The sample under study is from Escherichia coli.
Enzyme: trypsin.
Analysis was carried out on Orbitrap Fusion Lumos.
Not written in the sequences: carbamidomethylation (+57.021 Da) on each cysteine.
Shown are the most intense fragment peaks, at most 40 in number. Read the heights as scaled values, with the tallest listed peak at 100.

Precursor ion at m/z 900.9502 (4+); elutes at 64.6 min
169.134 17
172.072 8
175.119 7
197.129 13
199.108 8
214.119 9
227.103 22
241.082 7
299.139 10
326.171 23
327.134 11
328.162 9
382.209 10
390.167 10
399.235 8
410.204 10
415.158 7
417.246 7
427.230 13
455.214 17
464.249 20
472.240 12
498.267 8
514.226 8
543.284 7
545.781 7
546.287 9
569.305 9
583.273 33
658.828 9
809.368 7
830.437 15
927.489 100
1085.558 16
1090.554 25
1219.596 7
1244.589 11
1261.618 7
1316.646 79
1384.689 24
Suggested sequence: GGVNVAAGTGISNYINTIPVEEQPEYPGNLELER
Est. probability: 90%
Calculated mass: 3599.7744 Da; Matched intensity: 83%; Bond coverage: 14 of 33; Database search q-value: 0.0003; Source protein: Pyruvate dehydrogenase E1 component (aceE, P0AFG9); Protein's organism: Escherichia coli; Observed mass: 3599.772 Da; Order not fixed by the main ion series: G1-V3, G8-Y14, I15-Q23, G28-L30, L32-E33
What each peak is:
PV-CO internal: 169.134
GN internal: 172.072
y1: 175.119
PV internal: 197.129
PE-CO internal: 199.108
b3: 214.119
PE internal: 227.103
PVE internal: 326.171
b4: 328.162
PGNL internal: 382.209
PEY internal: 390.167
y3-H2O: 399.235
b5-NH3: 410.204
y3: 417.246
b5: 427.230
PVEE internal: 455.214
y8^2: 464.249
b6: 498.267
y9^2: 545.781
y4: 546.287
b7: 569.305
PVEEQ internal: 583.273
y11^2: 658.828
y7: 830.437
y8: 927.489
y9: 1090.554
y10: 1219.596
b14-NH3: 1244.589
b14: 1261.618
y11: 1316.646